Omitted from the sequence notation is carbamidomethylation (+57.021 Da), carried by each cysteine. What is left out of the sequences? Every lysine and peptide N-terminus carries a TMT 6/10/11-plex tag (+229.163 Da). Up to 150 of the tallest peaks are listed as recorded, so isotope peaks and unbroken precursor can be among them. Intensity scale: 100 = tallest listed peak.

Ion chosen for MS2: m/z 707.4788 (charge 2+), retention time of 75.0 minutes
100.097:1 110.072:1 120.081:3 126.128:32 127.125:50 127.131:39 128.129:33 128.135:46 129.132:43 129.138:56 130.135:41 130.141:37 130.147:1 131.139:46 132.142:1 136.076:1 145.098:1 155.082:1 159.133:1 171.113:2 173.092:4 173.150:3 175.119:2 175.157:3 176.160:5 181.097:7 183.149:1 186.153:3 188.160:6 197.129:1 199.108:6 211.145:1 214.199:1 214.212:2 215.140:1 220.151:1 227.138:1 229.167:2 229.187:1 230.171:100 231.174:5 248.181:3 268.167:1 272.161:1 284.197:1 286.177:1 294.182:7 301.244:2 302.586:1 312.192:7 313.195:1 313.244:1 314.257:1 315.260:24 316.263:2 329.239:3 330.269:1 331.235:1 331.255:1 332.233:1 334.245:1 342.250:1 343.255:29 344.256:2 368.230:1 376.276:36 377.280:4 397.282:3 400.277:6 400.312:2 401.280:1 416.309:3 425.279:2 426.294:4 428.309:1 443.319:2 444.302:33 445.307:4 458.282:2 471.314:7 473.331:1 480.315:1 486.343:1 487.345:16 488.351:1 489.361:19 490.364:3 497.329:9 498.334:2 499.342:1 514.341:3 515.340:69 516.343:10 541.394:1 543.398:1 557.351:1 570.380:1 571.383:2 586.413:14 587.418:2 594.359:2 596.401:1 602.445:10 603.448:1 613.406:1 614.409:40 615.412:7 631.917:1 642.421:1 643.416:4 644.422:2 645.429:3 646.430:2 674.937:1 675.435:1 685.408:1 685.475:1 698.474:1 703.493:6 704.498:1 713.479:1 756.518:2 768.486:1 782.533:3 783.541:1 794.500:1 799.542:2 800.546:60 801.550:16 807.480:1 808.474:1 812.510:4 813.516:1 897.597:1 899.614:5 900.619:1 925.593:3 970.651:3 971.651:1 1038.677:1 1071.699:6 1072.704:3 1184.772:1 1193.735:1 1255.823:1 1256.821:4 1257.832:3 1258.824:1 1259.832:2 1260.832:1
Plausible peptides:
1. ITAVPTLLK, 0.99
Mods: only the fixed ones
Molecular formula: C61[13C]8H122N12[15N]2O16
Bond coverage: 8 of 8
Protein: Thioredoxin domain-containing protein 17 (Txndc17, Q9CQM5)
Protein positions: 90-98
Taxon: Mus musculus
Neutral mass: 1412.943 Da
Order taken from the database: none
Peak assignments:
ion	m/z
reporter	126.128
reporter	127.125
reporter	127.131
reporter	128.129
reporter	128.135
reporter	129.132
reporter	129.138
reporter	130.135
reporter	130.141
reporter	130.147
reporter	131.139
reporter isotope	132.142
int. TA-CO	145.098
int. TA-H2O	155.082
int. AV	171.113
int. TA	173.092
int. PT-H2O	181.097
int. VP	197.129
int. PT	199.108
int. TL	215.140
cleaved tag	230.171
cleaved tag isotope	231.174
int. AVP	268.167
int. TAV	272.161
int. PTL-H2O	294.182
int. PTL	312.192
int. PTL isotope	313.195
a(1)	315.260
a(1) isotope	316.263
b(1)	343.255
b(1) isotope	344.256
y(1)	376.276
y(1) isotope	377.280
a(2)	416.309
int. PTLL	425.279
b(2)-H2O	426.294
b(2)	444.302
b(2) isotope	445.307
a(3)	487.345
a(3) isotope	488.351
y(2)	489.361
y(2) isotope	490.364
b(3)-H2O	497.329
b(3)-H2O isotope	498.334
b(3)-H2O 2nd isotope	499.342
b(3)	515.340
b(3) isotope	516.343
a(4)	586.413
a(4) isotope	587.418
b(4)-H2O	596.401
y(3)	602.445
y(3) isotope	603.448
b(4)	614.409
b(4) isotope	615.412
y(4)-H2O	685.475
precursor-H2O^2+	698.474
y(4)	703.493
y(4) isotope	704.498
y(5)-H2O	782.533
y(5)-H2O isotope	783.541
b(6)-H2O	794.500
y(5)	800.546
y(5) isotope	801.550
b(6)	812.510
b(6) isotope	813.516
a(7)	897.597
y(6)	899.614
y(6) isotope	900.619
b(7)	925.593
y(7)	970.651
y(7) isotope	971.651
b(8)	1038.677
y(8)	1071.699
y(8) isotope	1072.704

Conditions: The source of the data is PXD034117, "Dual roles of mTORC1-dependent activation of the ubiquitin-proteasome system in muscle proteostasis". organism=Mus musculus. Recorded for this sample: material: skeletal muscle. Proteins were digested with trypsin. Instrument of acquisition: Q Exactive HF.